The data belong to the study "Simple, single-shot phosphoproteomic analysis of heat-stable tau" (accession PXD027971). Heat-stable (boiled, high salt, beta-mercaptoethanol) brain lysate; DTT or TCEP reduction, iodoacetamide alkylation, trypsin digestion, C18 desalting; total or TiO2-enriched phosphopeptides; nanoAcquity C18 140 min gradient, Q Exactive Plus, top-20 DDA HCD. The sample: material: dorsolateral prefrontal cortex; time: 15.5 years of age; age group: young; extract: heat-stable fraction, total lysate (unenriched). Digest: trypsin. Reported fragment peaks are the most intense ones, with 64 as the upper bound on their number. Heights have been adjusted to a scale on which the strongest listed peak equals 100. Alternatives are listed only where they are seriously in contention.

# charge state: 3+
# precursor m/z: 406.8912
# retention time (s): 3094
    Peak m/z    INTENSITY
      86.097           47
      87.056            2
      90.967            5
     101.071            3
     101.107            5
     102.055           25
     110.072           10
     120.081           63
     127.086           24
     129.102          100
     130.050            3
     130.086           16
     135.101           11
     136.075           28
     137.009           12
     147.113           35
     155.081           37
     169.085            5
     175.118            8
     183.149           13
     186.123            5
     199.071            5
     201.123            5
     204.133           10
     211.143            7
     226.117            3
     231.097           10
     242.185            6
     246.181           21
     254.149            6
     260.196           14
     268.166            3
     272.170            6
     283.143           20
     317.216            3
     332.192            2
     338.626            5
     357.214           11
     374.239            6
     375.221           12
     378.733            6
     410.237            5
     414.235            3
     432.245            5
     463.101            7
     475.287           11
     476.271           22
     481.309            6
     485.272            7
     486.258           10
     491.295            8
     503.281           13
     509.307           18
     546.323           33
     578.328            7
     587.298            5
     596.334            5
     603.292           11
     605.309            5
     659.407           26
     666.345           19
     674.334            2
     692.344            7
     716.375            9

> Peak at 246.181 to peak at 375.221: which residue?
Gap: 129.040 | Match: glutamate (E) | Residue mass: 129.043

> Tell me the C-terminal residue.
Residue: lysine (K).

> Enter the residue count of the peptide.
The peptide has 11 residues.

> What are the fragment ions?
m/z 86.097: imm L/I
m/z 101.107: imm K
m/z 102.055: a1
m/z 129.102: y1-H2O
m/z 130.086: y1-NH3
m/z 147.113: y1
m/z 246.181: y2
m/z 357.214: y3-H2O
m/z 375.221: y3
m/z 410.237: b4-H2O
m/z 476.271: y4
m/z 509.307: b5-H2O
m/z 587.298: y5-H2O
m/z 596.334: b6-H2O
m/z 605.309: y5
m/z 674.334: y6-H2O
m/z 692.344: y6

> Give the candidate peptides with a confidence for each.
1) EGIKVSETEVK (confident)

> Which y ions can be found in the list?
y1, y2, y3, y4, y5 and y6.

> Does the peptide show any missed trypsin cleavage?
Missed after K4; count 1.